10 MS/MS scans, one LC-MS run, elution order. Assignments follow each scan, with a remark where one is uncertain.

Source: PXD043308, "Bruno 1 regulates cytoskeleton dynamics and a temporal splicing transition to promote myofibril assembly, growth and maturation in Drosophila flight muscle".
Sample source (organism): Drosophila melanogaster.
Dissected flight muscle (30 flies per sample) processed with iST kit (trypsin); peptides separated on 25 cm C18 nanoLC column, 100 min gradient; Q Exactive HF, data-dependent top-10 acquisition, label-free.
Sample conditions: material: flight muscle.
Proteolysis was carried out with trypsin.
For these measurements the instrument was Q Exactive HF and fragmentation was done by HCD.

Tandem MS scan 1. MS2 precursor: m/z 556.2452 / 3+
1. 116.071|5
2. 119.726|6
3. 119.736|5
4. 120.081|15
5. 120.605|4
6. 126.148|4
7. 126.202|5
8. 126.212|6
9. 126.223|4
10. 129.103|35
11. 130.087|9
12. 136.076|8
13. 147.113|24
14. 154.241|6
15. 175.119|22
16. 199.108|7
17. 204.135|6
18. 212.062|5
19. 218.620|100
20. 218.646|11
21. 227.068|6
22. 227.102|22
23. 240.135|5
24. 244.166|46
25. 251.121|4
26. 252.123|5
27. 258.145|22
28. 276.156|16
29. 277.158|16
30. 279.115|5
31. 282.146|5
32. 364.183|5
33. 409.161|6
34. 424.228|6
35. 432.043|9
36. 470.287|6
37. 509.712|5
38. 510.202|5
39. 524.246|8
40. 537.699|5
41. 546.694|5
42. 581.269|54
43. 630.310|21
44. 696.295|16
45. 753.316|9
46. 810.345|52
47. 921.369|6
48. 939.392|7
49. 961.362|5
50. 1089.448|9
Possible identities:
1) KKEDEPEGGDGGYER via the M+1 peak: very likely, 90%
Theoretical neutral mass: 1664.7278 Da
Explained intensity: 36%
Bond coverage: 9 of 14
From protein: Stretchin-Mlck, isoform R (Strn-Mlck, A1ZA73)
Neutral mass: 1665.714 Da (M+1 peak)
Matched peaks:
1. 116.071|5 <n/a>
2. 119.726|6 <n/a>
3. 119.736|5 <n/a>
4. 120.081|15 <n/a>
5. 120.605|4 <n/a>
6. 126.148|4 <n/a>
7. 126.202|5 <n/a>
8. 126.212|6 <n/a>
9. 126.223|4 <n/a>
10. 129.103|35 <b(2)++>
11. 130.087|9 <n/a>
12. 136.076|8 <imm Y>
13. 147.113|24 <n/a>
14. 154.241|6 <n/a>
15. 175.119|22 <y(1)+>
16. 199.108|7 <n/a>
17. 204.135|6 <n/a>
18. 212.062|5 <n/a>
19. 218.620|100 <n/a>
20. 218.646|11 <n/a>
21. 227.068|6 <n/a>
22. 227.102|22 <n/a>
23. 240.135|5 <n/a>
24. 244.166|46 <n/a>
25. 251.121|4 <n/a>
26. 252.123|5 <n/a>
27. 258.145|22 <n/a>
28. 276.156|16 <n/a>
29. 277.158|16 <n/a>
30. 279.115|5 <n/a>
31. 282.146|5 <n/a>
32. 364.183|5 <b(6)++>
33. 409.161|6 <n/a>
34. 424.228|6 <n/a>
35. 432.043|9 <n/a>
36. 470.287|6 <n/a>
37. 509.712|5 <y(10)-H2O++>
38. 510.202|5 <n/a>
39. 524.246|8 <y(4)+>
40. 537.699|5 <n/a>
41. 546.694|5 <n/a>
42. 581.269|54 <y(5)+>
43. 630.310|21 <b(5)+>
44. 696.295|16 <y(6)+>
45. 753.316|9 <y(7)+>
46. 810.345|52 <y(8)+>
47. 921.369|6 <y(9)-H2O+>
48. 939.392|7 <n/a>
49. 961.362|5 <n/a>
50. 1089.448|9 <n/a>

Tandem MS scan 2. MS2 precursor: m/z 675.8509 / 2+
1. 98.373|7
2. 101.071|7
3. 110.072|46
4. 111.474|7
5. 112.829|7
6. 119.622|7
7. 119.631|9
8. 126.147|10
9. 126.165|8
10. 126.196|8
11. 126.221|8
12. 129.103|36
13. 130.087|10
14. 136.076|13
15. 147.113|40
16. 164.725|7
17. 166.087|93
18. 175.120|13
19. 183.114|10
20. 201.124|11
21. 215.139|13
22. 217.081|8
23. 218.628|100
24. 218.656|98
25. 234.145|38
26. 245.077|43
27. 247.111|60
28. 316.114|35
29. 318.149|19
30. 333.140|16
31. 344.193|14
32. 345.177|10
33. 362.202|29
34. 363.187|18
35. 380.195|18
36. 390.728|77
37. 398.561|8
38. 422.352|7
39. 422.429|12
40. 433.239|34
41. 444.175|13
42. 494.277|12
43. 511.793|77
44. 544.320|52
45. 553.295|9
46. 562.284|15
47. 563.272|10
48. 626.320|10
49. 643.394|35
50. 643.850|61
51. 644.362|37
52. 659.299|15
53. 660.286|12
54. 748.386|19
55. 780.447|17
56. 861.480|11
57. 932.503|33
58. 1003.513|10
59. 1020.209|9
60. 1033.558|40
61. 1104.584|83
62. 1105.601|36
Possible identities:
1) VM(ox)ATALK(cam)EASEK: likely, 70%
Neutral mass: 1349.687 Da
Matched peaks:
1. 98.373|7 <n/a>
2. 101.071|7 <n/a>
3. 110.072|46 <n/a>
4. 111.474|7 <n/a>
5. 112.829|7 <n/a>
6. 119.622|7 <n/a>
7. 119.631|9 <n/a>
8. 126.147|10 <n/a>
9. 126.165|8 <n/a>
10. 126.196|8 <n/a>
11. 126.221|8 <n/a>
12. 129.103|36 <y(1)-H2O+>
13. 130.087|10 <y(1)-NH3+>
14. 136.076|13 <n/a>
15. 147.113|40 <y(1)+>
16. 164.725|7 <n/a>
17. 166.087|93 <n/a>
18. 175.120|13 <n/a>
19. 183.114|10 <b(2)-CH4SO+>
20. 201.124|11 <n/a>
21. 215.139|13 <n/a>
22. 217.081|8 <n/a>
23. 218.628|100 <n/a>
24. 218.656|98 <n/a>
25. 234.145|38 <n/a>
26. 245.077|43 <n/a>
27. 247.111|60 <b(2)+>
28. 316.114|35 <n/a>
29. 318.149|19 <b(3)+>
30. 333.140|16 <n/a>
31. 344.193|14 <n/a>
32. 345.177|10 <y(3)-H2O+>
33. 362.202|29 <n/a>
34. 363.187|18 <y(3)+>
35. 380.195|18 <n/a>
36. 390.728|77 <n/a>
37. 398.561|8 <n/a>
38. 422.352|7 <n/a>
39. 422.429|12 <n/a>
40. 433.239|34 <n/a>
41. 444.175|13 <n/a>
42. 494.277|12 <n/a>
43. 511.793|77 <n/a>
44. 544.320|52 <n/a>
45. 553.295|9 <n/a>
46. 562.284|15 <n/a>
47. 563.272|10 <y(5)+>
48. 626.320|10 <y(11)++>
49. 643.394|35 <n/a>
50. 643.850|61 <precursor-CH4SO++>
51. 644.362|37 <n/a>
52. 659.299|15 <n/a>
53. 660.286|12 <n/a>
54. 748.386|19 <y(6)+>
55. 780.447|17 <n/a>
56. 861.480|11 <y(7)+>
57. 932.503|33 <y(8)+>
58. 1003.513|10 <n/a>
59. 1020.209|9 <n/a>
60. 1033.558|40 <y(9)+>
61. 1104.584|83 <y(10)+>
62. 1105.601|36 <n/a>

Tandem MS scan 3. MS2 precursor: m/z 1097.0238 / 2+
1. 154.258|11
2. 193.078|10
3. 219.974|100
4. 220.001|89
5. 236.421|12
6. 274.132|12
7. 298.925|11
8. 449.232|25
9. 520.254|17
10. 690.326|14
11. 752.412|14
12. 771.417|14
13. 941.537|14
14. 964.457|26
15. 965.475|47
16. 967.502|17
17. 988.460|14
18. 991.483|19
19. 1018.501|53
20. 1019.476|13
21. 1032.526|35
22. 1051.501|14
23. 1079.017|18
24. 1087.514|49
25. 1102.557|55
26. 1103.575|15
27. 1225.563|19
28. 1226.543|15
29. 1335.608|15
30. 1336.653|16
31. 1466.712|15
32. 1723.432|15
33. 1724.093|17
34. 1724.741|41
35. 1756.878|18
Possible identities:
1) ELGHTTSLQSSSPTTTDTSNK via the M+1 peak: very likely, 90%
Theoretical neutral mass: 2191.0240 Da
Explained intensity: 22%
Bond coverage: 5 of 20
Neutral mass: 2192.033 Da (M+1 peak)
Matched peaks:
1. 154.258|11 <n/a>
2. 193.078|10 <n/a>
3. 219.974|100 <n/a>
4. 220.001|89 <n/a>
5. 236.421|12 <n/a>
6. 274.132|12 <n/a>
7. 298.925|11 <n/a>
8. 449.232|25 <y(4)+>
9. 520.254|17 <b(5)-H2O+>
10. 690.326|14 <n/a>
11. 752.412|14 <n/a>
12. 771.417|14 <n/a>
13. 941.537|14 <n/a>
14. 964.457|26 <y(9)+>
15. 965.475|47 <n/a>
16. 967.502|17 <b(9)+>
17. 988.460|14 <n/a>
18. 991.483|19 <n/a>
19. 1018.501|53 <n/a>
20. 1019.476|13 <n/a>
21. 1032.526|35 <n/a>
22. 1051.501|14 <y(10)+>
23. 1079.017|18 <n/a>
24. 1087.514|49 <precursor-H2O++>
25. 1102.557|55 <n/a>
26. 1103.575|15 <n/a>
27. 1225.563|19 <y(12)+>
28. 1226.543|15 <n/a>
29. 1335.608|15 <y(13)-H2O+>
30. 1336.653|16 <n/a>
31. 1466.712|15 <y(14)+>
32. 1723.432|15 <n/a>
33. 1724.093|17 <n/a>
34. 1724.741|41 <n/a>
35. 1756.878|18 <n/a>

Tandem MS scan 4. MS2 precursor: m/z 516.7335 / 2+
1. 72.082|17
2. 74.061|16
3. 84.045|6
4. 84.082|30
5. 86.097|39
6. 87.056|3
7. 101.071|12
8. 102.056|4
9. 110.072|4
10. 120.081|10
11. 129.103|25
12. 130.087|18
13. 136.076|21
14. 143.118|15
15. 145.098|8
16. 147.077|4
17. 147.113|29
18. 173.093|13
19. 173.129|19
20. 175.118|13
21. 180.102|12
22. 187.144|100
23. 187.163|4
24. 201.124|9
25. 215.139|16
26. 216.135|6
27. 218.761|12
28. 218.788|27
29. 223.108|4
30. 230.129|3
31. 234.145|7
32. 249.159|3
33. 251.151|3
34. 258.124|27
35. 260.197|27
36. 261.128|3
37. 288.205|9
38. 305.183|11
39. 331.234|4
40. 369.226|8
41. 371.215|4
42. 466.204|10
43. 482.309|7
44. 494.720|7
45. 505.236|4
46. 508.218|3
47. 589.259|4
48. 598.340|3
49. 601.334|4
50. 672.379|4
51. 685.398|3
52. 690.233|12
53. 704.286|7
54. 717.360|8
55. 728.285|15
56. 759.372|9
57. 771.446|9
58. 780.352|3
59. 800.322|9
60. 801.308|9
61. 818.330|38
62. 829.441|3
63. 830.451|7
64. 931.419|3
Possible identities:
1) TLNDFDASK with a sodium ion in place of a proton (+21.982 Da); the site is not settled: very likely, 90%
Neutral mass: 1031.452 Da
Matched peaks:
1. 72.082|17 <n/a>
2. 74.061|16 <a(1)+>
3. 84.045|6 <n/a>
4. 84.082|30 <imm K-NH3>
5. 86.097|39 <imm L/I>
6. 87.056|3 <imm N>
7. 101.071|12 <n/a>
8. 102.056|4 <n/a>
9. 110.072|4 <n/a>
10. 120.081|10 <imm F>
11. 129.103|25 <y(1)-H2O+>
12. 130.087|18 <y(1)-NH3+>
13. 136.076|21 <n/a>
14. 143.118|15 <n/a>
15. 145.098|8 <n/a>
16. 147.077|4 <n/a>
17. 147.113|29 <y(1)+>
18. 173.093|13 <n/a>
19. 173.129|19 <n/a>
20. 175.118|13 <n/a>
21. 180.102|12 <n/a>
22. 187.144|100 <a(2)+>
23. 187.163|4 <n/a>
24. 201.124|9 <n/a>
25. 215.139|16 <b(2)+>
26. 216.135|6 <y(2)-H2O+>
27. 218.761|12 <n/a>
28. 218.788|27 <n/a>
29. 223.108|4 <n/a>
30. 230.129|3 <n/a>
31. 234.145|7 <y(2)+>
32. 249.159|3 <n/a>
33. 251.151|3 <n/a>
34. 258.124|27 <n/a>
35. 260.197|27 <n/a>
36. 261.128|3 <n/a>
37. 288.205|9 <n/a>
38. 305.183|11 <y(3)+>
39. 331.234|4 <n/a>
40. 369.226|8 <n/a>
41. 371.215|4 <n/a>
42. 466.204|10 <n/a>
43. 482.309|7 <n/a>
44. 494.720|7 <n/a>
45. 505.236|4 <n/a>
46. 508.218|3 <precursor-NH3++>
47. 589.259|4 <n/a>
48. 598.340|3 <n/a>
49. 601.334|4 <n/a>
50. 672.379|4 <n/a>
51. 685.398|3 <n/a>
52. 690.233|12 <n/a>
53. 704.286|7 <y(6)+>
54. 717.360|8 <n/a>
55. 728.285|15 <b(6)+>
56. 759.372|9 <n/a>
57. 771.446|9 <n/a>
58. 780.352|3 <n/a>
59. 800.322|9 <y(7)-H2O+>
60. 801.308|9 <y(7)-NH3+>
61. 818.330|38 <y(7)+>
62. 829.441|3 <n/a>
63. 830.451|7 <n/a>
64. 931.419|3 <y(8)+>

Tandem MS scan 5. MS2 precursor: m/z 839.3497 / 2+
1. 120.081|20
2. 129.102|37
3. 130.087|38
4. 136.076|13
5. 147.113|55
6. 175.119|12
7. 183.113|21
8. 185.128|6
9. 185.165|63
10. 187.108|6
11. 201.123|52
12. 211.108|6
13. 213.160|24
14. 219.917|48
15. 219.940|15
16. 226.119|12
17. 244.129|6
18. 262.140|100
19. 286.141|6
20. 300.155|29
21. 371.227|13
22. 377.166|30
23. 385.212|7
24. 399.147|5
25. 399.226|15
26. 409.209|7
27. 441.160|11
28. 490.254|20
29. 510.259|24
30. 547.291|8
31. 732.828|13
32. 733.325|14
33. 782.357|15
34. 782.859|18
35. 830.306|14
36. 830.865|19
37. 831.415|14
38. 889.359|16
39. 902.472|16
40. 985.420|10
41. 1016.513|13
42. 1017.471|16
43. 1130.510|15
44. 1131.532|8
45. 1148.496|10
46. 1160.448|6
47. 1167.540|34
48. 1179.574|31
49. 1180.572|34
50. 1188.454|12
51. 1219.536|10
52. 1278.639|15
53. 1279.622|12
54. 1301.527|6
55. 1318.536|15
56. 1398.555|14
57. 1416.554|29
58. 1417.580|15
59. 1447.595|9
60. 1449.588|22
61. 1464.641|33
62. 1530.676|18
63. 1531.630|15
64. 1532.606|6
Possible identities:
1) EVDDAYDQMVIDDK with a sodium ion in place of a proton (+21.982 Da) (unlocalised): very likely, 90%
Neutral mass: 1676.685 Da
Matched peaks:
1. 120.081|20 <n/a>
2. 129.102|37 <y(1)-H2O+>
3. 130.087|38 <y(1)-NH3+>
4. 136.076|13 <imm Y>
5. 147.113|55 <y(1)+>
6. 175.119|12 <n/a>
7. 183.113|21 <n/a>
8. 185.128|6 <n/a>
9. 185.165|63 <n/a>
10. 187.108|6 <n/a>
11. 201.123|52 <a(2)+>
12. 211.108|6 <b(2)-H2O+>
13. 213.160|24 <n/a>
14. 219.917|48 <n/a>
15. 219.940|15 <n/a>
16. 226.119|12 <n/a>
17. 244.129|6 <y(2)-H2O+>
18. 262.140|100 <y(2)+>
19. 286.141|6 <n/a>
20. 300.155|29 <n/a>
21. 371.227|13 <n/a>
22. 377.166|30 <y(3)+>
23. 385.212|7 <n/a>
24. 399.147|5 <n/a>
25. 399.226|15 <n/a>
26. 409.209|7 <n/a>
27. 441.160|11 <b(4)-H2O+>
28. 490.254|20 <y(4)+>
29. 510.259|24 <n/a>
30. 547.291|8 <n/a>
31. 732.828|13 <n/a>
32. 733.325|14 <n/a>
33. 782.357|15 <n/a>
34. 782.859|18 <n/a>
35. 830.306|14 <n/a>
36. 830.865|19 <n/a>
37. 831.415|14 <n/a>
38. 889.359|16 <n/a>
39. 902.472|16 <n/a>
40. 985.420|10 <y(8)+>
41. 1016.513|13 <n/a>
42. 1017.471|16 <n/a>
43. 1130.510|15 <n/a>
44. 1131.532|8 <n/a>
45. 1148.496|10 <y(9)+>
46. 1160.448|6 <a(10)+>
47. 1167.540|34 <n/a>
48. 1179.574|31 <n/a>
49. 1180.572|34 <n/a>
50. 1188.454|12 <b(10)+>
51. 1219.536|10 <y(10)+>
52. 1278.639|15 <n/a>
53. 1279.622|12 <n/a>
54. 1301.527|6 <b(11)+>
55. 1318.536|15 <n/a>
56. 1398.555|14 <b(12)-H2O+>
57. 1416.554|29 <b(12)+>
58. 1417.580|15 <n/a>
59. 1447.595|9 <n/a>
60. 1449.588|22 <y(12)+>
61. 1464.641|33 <n/a>
62. 1530.676|18 <n/a>
63. 1531.630|15 <y(13)-NH3+>
64. 1532.606|6 <n/a>

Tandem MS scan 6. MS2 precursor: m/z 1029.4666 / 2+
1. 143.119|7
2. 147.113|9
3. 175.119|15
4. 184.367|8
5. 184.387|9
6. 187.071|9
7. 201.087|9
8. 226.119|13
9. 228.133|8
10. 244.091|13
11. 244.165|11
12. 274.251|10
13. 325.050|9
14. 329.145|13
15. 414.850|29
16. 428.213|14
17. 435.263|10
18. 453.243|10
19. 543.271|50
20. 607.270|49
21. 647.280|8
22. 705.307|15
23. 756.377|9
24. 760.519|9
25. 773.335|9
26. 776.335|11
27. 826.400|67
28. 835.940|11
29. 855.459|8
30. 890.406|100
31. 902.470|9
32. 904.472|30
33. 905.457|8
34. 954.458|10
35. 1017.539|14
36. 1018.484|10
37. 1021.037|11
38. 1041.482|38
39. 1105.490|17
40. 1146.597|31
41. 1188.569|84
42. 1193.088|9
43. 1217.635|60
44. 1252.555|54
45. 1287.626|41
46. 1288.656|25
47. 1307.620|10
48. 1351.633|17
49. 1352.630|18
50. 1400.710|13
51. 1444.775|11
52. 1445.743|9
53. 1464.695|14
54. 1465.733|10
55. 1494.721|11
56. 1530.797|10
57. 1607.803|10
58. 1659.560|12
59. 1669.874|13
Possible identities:
1) GEGEGYLVFSQPWPGM(ox)MR via the M+1 peak: toss-up, 50%
2) GEGEGYLVFSQPWPGMM(ox)R via the M+1 peak: toss-up, 45%
From protein: Acetyl-coenzyme A synthetase (AcCoAS, Q9VP61)
Neutral mass: 2056.919 Da (M+1 peak)
Matched peaks (first sequence):
1. 143.119|7 <n/a>
2. 147.113|9 <n/a>
3. 175.119|15 <y(1)+>
4. 184.367|8 <n/a>
5. 184.387|9 <n/a>
6. 187.071|9 <b(2)+>
7. 201.087|9 <n/a>
8. 226.119|13 <n/a>
9. 228.133|8 <n/a>
10. 244.091|13 <b(3)+>
11. 244.165|11 <n/a>
12. 274.251|10 <n/a>
13. 325.050|9 <n/a>
14. 329.145|13 <n/a>
15. 414.850|29 <n/a>
16. 428.213|14 <n/a>
17. 435.263|10 <n/a>
18. 453.243|10 <n/a>
19. 543.271|50 <y(5)-CH4SO+>
20. 607.270|49 <y(5)+>
21. 647.280|8 <n/a>
22. 705.307|15 <n/a>
23. 756.377|9 <n/a>
24. 760.519|9 <n/a>
25. 773.335|9 <n/a>
26. 776.335|11 <y(6)-NH3+>
27. 826.400|67 <y(7)-CH4SO+>
28. 835.940|11 <n/a>
29. 855.459|8 <n/a>
30. 890.406|100 <y(7)+>
31. 902.470|9 <n/a>
32. 904.472|30 <n/a>
33. 905.457|8 <n/a>
34. 954.458|10 <y(8)-CH4SO+>
35. 1017.539|14 <n/a>
36. 1018.484|10 <n/a>
37. 1021.037|11 <n/a>
38. 1041.482|38 <n/a>
39. 1105.490|17 <y(9)+>
40. 1146.597|31 <n/a>
41. 1188.569|84 <y(10)-CH4SO+>
42. 1193.088|9 <n/a>
43. 1217.635|60 <n/a>
44. 1252.555|54 <y(10)+>
45. 1287.626|41 <y(11)-CH4SO+>
46. 1288.656|25 <n/a>
47. 1307.620|10 <n/a>
48. 1351.633|17 <y(11)+>
49. 1352.630|18 <y(11)+ isotope>
50. 1400.710|13 <y(12)-CH4SO+>
51. 1444.775|11 <n/a>
52. 1445.743|9 <n/a>
53. 1464.695|14 <y(12)+>
54. 1465.733|10 <n/a>
55. 1494.721|11 <n/a>
56. 1530.797|10 <n/a>
57. 1607.803|10 <n/a>
58. 1659.560|12 <n/a>
59. 1669.874|13 <n/a>

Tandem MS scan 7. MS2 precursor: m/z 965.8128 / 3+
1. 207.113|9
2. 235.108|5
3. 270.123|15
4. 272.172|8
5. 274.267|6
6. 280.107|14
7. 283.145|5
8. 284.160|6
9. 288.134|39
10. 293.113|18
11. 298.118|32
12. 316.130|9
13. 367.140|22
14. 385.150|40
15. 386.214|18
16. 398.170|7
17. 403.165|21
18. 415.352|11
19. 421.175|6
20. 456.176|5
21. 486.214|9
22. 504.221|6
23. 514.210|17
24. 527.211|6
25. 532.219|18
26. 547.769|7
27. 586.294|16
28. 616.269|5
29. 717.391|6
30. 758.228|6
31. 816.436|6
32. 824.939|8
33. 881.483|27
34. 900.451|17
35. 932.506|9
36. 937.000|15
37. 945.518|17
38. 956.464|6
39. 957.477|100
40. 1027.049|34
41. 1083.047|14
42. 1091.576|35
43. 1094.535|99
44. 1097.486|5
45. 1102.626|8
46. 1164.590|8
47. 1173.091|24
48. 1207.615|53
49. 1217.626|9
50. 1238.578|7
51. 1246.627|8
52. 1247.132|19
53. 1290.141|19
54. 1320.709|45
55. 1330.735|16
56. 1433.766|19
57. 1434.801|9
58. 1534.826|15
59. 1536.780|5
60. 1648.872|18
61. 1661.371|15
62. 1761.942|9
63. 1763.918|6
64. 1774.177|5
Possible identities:
1) EWSFYEYQLNTLLLHGTNVAENPR via the M+1 peak: near certain, 99%
Theoretical neutral mass: 2893.4035 Da
Explained intensity: 79%
Bond coverage: 18 of 23
From protein: GH05406p (mRpS30, Q9VXP3)
Neutral mass: 2894.417 Da (M+1 peak)
Matched peaks:
1. 207.113|9 <internal SF-CO>
2. 235.108|5 <internal SF>
3. 270.123|15 <n/a>
4. 272.172|8 <y(2)+>
5. 274.267|6 <n/a>
6. 280.107|14 <n/a>
7. 283.145|5 <n/a>
8. 284.160|6 <n/a>
9. 288.134|39 <a(2)+>
10. 293.113|18 <internal YE>
11. 298.118|32 <b(2)-H2O+>
12. 316.130|9 <b(2)+>
13. 367.140|22 <n/a>
14. 385.150|40 <b(3)-H2O+>
15. 386.214|18 <y(3)+>
16. 398.170|7 <internal SFY>
17. 403.165|21 <b(3)+>
18. 415.352|11 <n/a>
19. 421.175|6 <n/a>
20. 456.176|5 <internal YEY>
21. 486.214|9 <n/a>
22. 504.221|6 <n/a>
23. 514.210|17 <n/a>
24. 527.211|6 <internal SFYE>
25. 532.219|18 <b(4)-H2O+>
26. 547.769|7 <y(10)++>
27. 586.294|16 <y(5)+>
28. 616.269|5 <n/a>
29. 717.391|6 <y(13)++>
30. 758.228|6 <n/a>
31. 816.436|6 <y(15)-NH3++>
32. 824.939|8 <y(15)++>
33. 881.483|27 <y(16)++>
34. 900.451|17 <y(8)+>
35. 932.506|9 <n/a>
36. 937.000|15 <y(17)-NH3++>
37. 945.518|17 <y(17)++>
38. 956.464|6 <n/a>
39. 957.477|100 <y(9)+>
40. 1027.049|34 <y(18)++>
41. 1083.047|14 <y(19)-NH3++>
42. 1091.576|35 <y(19)++>
43. 1094.535|99 <y(10)+>
44. 1097.486|5 <n/a>
45. 1102.626|8 <n/a>
46. 1164.590|8 <y(20)-NH3++>
47. 1173.091|24 <y(20)++>
48. 1207.615|53 <y(11)+>
49. 1217.626|9 <n/a>
50. 1238.578|7 <n/a>
51. 1246.627|8 <y(21)++>
52. 1247.132|19 <y(21)++ isotope>
53. 1290.141|19 <y(22)++>
54. 1320.709|45 <y(12)+>
55. 1330.735|16 <n/a>
56. 1433.766|19 <y(13)+>
57. 1434.801|9 <n/a>
58. 1534.826|15 <y(14)+>
59. 1536.780|5 <n/a>
60. 1648.872|18 <y(15)+>
61. 1661.371|15 <n/a>
62. 1761.942|9 <y(16)+>
63. 1763.918|6 <n/a>
64. 1774.177|5 <n/a>

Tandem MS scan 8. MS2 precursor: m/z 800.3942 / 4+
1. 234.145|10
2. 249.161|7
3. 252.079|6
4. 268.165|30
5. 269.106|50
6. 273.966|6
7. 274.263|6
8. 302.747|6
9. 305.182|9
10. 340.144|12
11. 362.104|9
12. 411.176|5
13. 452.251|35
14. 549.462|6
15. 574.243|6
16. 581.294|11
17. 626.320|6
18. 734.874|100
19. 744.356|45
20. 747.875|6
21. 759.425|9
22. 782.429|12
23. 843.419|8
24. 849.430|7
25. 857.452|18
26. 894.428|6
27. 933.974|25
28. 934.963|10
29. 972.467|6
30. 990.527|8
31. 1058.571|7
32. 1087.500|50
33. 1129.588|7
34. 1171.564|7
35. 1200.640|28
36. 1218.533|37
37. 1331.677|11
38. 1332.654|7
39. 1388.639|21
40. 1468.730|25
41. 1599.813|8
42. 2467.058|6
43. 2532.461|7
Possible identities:
1) MHAAYIRPGGVSLDMPLGLMDDIYEFASK via the M+1 peak: near certain, 99%
Theoretical neutral mass: 3196.5395 Da
Explained intensity: 74%
Bond coverage: 17 of 28
From protein: Complex I-49kD (ND-49, Q9V4E0)
Neutral mass: 3197.548 Da (M+1 peak)
Matched peaks:
1. 234.145|10 <y(2)+>
2. 249.161|7 <n/a>
3. 252.079|6 <n/a>
4. 268.165|30 <internal PLG>
5. 269.106|50 <b(2)+>
6. 273.966|6 <n/a>
7. 274.263|6 <n/a>
8. 302.747|6 <n/a>
9. 305.182|9 <y(3)+>
10. 340.144|12 <b(3)+>
11. 362.104|9 <internal MDD>
12. 411.176|5 <b(4)+>
13. 452.251|35 <y(4)+>
14. 549.462|6 <n/a>
15. 574.243|6 <b(5)+>
16. 581.294|11 <y(5)+>
17. 626.320|6 <n/a>
18. 734.874|100 <b(14)++>
19. 744.356|45 <y(6)+>
20. 747.875|6 <n/a>
21. 759.425|9 <n/a>
22. 782.429|12 <n/a>
23. 843.419|8 <b(7)+>
24. 849.430|7 <n/a>
25. 857.452|18 <y(7)+>
26. 894.428|6 <n/a>
27. 933.974|25 <b(18)++>
28. 934.963|10 <n/a>
29. 972.467|6 <y(8)+>
30. 990.527|8 <b(19)++>
31. 1058.571|7 <n/a>
32. 1087.500|50 <y(9)+>
33. 1129.588|7 <n/a>
34. 1171.564|7 <n/a>
35. 1200.640|28 <n/a>
36. 1218.533|37 <y(10)+>
37. 1331.677|11 <n/a>
38. 1332.654|7 <n/a>
39. 1388.639|21 <y(12)+>
40. 1468.730|25 <b(14)+>
41. 1599.813|8 <n/a>
42. 2467.058|6 <n/a>
43. 2532.461|7 <n/a>

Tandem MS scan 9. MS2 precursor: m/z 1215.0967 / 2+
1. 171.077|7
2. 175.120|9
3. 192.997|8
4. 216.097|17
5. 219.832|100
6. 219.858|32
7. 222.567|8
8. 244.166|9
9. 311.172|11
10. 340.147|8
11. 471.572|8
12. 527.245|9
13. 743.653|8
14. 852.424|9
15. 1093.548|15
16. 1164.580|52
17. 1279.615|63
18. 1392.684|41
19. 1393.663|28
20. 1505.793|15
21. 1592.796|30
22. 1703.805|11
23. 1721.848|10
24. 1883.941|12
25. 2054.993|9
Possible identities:
1) NTIESYQSLIDAGNEFATWLR via the M+1 peak: very likely, 90%
Theoretical neutral mass: 2427.1707 Da
Explained intensity: 56%
Bond coverage: 9 of 20
From protein: Muscle-specific protein 300 kDa (Msp300, M9MRD1)
Neutral mass: 2428.179 Da (M+1 peak)
Matched peaks:
1. 171.077|7 <n/a>
2. 175.120|9 <y(1)+>
3. 192.997|8 <n/a>
4. 216.097|17 <b(2)+>
5. 219.832|100 <n/a>
6. 219.858|32 <n/a>
7. 222.567|8 <n/a>
8. 244.166|9 <n/a>
9. 311.172|11 <b(3)-H2O+>
10. 340.147|8 <n/a>
11. 471.572|8 <n/a>
12. 527.245|9 <b(5)-H2O+>
13. 743.653|8 <n/a>
14. 852.424|9 <y(15)-NH3++>
15. 1093.548|15 <y(9)+>
16. 1164.580|52 <y(10)+>
17. 1279.615|63 <y(11)+>
18. 1392.684|41 <b(13)+>
19. 1393.663|28 <n/a>
20. 1505.793|15 <y(13)+>
21. 1592.796|30 <y(14)+>
22. 1703.805|11 <y(15)-NH3+>
23. 1721.848|10 <n/a>
24. 1883.941|12 <y(16)+>
25. 2054.993|9 <n/a>

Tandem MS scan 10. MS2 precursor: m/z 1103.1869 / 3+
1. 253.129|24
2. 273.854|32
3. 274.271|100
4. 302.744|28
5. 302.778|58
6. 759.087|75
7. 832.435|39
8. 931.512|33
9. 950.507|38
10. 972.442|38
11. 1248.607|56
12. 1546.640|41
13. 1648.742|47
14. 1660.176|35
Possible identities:
1) FHTVDSVGEIDVDMIDADVDAMVTEAEAALK via the M+1 peak: toss-up, 60%
Neutral mass: 3306.539 Da (M+1 peak)
Matched peaks:
1. 253.129|24 <n/a>
2. 273.854|32 <n/a>
3. 274.271|100 <n/a>
4. 302.744|28 <n/a>
5. 302.778|58 <n/a>
6. 759.087|75 <n/a>
7. 832.435|39 <y(8)+>
8. 931.512|33 <y(9)+>
9. 950.507|38 <n/a>
10. 972.442|38 <b(9)+>
11. 1248.607|56 <y(12)+>
12. 1546.640|41 <n/a>
13. 1648.742|47 <y(16)+>
14. 1660.176|35 <n/a>